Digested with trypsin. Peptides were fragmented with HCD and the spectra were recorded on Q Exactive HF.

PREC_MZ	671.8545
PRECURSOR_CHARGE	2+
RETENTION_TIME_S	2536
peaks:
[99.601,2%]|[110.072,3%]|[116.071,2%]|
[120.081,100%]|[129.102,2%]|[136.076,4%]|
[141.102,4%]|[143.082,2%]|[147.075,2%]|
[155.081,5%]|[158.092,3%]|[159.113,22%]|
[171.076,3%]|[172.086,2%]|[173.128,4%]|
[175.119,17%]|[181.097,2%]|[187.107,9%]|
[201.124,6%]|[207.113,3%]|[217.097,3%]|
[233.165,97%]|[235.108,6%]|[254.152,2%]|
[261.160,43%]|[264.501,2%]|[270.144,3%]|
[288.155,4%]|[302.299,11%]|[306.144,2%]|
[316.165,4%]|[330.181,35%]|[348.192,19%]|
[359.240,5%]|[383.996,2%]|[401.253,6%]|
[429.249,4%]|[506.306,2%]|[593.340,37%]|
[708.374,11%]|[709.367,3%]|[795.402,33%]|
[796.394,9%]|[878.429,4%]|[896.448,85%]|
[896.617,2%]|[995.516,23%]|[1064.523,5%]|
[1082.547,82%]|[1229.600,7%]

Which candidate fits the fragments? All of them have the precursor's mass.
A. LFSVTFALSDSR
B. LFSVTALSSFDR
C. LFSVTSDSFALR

LFSVTSDSFALR, option C.

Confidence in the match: 0.99
Annotated peaks: 120.081 imm(F), 158.092 y1-NH3, 159.113 int SV-CO, 173.128 int VT-CO, 175.119 y1, 187.107 int SV, 201.124 int VT, 207.113 int FS-CO, 217.097 int FS-H2O, 233.165 a2, 235.108 int FS, 261.160 b2, 270.144 int SVT-H2O, 288.155 int SVT, 306.144 int SFA, 330.181 b3-H2O, 348.192 b3, 359.240 y3, 429.249 b4-H2O, 506.306 y4, 593.340 y5, 708.374 y6, 795.402 y7, 878.429 y8-H2O, 896.448 y8, 995.516 y9, 1082.547 y10